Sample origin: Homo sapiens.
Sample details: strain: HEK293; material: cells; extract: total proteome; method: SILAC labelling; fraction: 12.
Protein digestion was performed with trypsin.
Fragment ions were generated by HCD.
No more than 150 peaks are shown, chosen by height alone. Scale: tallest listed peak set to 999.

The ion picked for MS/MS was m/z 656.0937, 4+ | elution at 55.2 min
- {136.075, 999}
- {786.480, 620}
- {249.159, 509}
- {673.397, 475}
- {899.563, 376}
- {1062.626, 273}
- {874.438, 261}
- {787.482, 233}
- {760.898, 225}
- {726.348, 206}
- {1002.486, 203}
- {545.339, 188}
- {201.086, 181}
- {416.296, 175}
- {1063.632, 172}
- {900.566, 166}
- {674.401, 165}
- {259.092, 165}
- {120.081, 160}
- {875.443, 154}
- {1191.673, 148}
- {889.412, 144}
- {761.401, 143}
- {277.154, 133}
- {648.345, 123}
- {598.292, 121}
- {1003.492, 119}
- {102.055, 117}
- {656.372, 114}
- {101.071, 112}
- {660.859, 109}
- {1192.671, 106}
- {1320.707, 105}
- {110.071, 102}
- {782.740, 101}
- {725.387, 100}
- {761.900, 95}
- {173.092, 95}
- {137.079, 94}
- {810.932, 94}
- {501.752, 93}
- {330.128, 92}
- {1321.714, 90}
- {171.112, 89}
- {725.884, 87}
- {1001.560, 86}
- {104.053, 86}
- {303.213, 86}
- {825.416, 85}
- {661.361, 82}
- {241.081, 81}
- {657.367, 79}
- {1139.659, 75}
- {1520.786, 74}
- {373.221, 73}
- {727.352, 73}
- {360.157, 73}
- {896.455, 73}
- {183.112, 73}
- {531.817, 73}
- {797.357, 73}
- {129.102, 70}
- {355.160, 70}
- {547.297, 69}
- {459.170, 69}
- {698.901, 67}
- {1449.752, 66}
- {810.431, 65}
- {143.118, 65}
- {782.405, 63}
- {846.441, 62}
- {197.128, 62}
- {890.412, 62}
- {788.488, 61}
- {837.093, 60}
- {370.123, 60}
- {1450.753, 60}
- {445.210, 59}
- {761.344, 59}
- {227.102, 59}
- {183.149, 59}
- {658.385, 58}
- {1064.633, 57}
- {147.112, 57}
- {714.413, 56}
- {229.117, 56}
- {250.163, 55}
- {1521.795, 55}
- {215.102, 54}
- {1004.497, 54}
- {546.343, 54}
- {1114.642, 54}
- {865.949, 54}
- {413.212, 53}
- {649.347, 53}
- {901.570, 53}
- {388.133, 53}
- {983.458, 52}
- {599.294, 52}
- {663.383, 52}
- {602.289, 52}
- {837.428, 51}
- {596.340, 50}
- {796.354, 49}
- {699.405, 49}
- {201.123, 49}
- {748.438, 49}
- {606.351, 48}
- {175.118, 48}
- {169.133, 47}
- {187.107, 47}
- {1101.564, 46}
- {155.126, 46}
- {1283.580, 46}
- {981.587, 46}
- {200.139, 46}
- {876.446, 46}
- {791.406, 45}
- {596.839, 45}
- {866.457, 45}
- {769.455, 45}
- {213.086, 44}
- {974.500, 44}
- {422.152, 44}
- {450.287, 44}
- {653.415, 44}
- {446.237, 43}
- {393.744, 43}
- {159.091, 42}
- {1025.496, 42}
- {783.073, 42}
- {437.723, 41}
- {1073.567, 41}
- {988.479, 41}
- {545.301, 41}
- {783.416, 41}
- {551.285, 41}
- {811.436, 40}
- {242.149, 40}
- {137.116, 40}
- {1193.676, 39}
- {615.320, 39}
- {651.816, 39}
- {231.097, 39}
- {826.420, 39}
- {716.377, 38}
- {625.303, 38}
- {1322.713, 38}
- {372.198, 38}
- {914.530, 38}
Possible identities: {"LYNRTPEQVAEEEYLLQELRK": "very high"}
Calculated mass: 2620.3497 Da; Bond coverage: 17 of 20; From protein: DNA methyltransferase 1-associated protein 1 (DMAP1, Q9NPF5); Protein's organism: Homo sapiens; Precursor neutral mass: 2620.346 Da; Residues whose order the peaks leave open: L1-Y2, N3-R4, P6-E7
Peak identities: 136.075 Imm-Y, 786.480 y6, 249.159 a2, 673.397 y5, 899.563 y7, 1062.626 y8, 874.438 b7, 787.482 y6 isotope, 760.898 y12^2+, 545.339 y4, 201.086 int(AE), 416.296 y3, 1063.632 y8 isotope, 900.566 y7 isotope, 674.401 y5 isotope, 259.092 int(EE), 875.443 b7 isotope, 1191.673 y9, 761.401 y12^2+ isotope, 277.154 b2, 648.345 b5, 102.055 Imm-E, 101.071 Imm-Q, 660.859 y10^2+, 1192.671 y9 isotope, 1320.707 y10, 782.740 y19^3+ isotope, 725.387 y11^2+, 761.900 y12^2+ 2nd isotope, 173.092 int(AE-CO), 137.079 Imm-Y isotope, 810.932 y13^2+ isotope, 501.752 b8^2+, 330.128 int(AEE), 1321.714 y10 isotope, 171.112 int(VA), 725.884 y11^2+ isotope, 303.213 y2, 661.361 y10^2+ isotope, 241.081 int(EE-H2O), 1520.786 y12, 531.817 y8^2+, 129.102 y1-H2O, 355.160 int(PEQ), 547.297 b4, 459.170 int(AEEE), 1449.752 y11, 810.431 y13^2+, 143.118 int(VA-CO), 782.405 y19^3+, 846.441 a7, 788.488 y6 2nd isotope, 370.123 int(EEE-H2O), 1450.753 y11 isotope, 227.102 int(PE), 1064.633 y8 2nd isotope, 147.112 y1, 250.163 a2 isotope, 1521.795 y12 isotope, 546.343 y4 isotope, 865.949 y14-NH3^2+, 649.347 b5 isotope, 901.570 y7 2nd isotope, 388.133 int(EEE), 596.340 y9^2+, 1101.564 b9, 200.139 y3-NH3^2+, 876.446 b7 2nd isotope, 596.839 y9^2+ isotope, 866.457 y14-NH3^2+ isotope, 769.455 y6-NH3, 422.152 int(EEY), 450.287 y7^2+, 393.744 y6^2+, 783.073 y19^3+ 2nd isotope, 437.723 b7^2+, 1073.567 a9, 551.285 b9^2+, 811.436 y13^2+ 2nd isotope, 242.149 int(LQ), 1193.676 y9 2nd isotope, 231.097 int(EE-CO), 716.377 y11-H2O^2+, 1322.713 y10 2nd isotope, 372.198 int(NRT)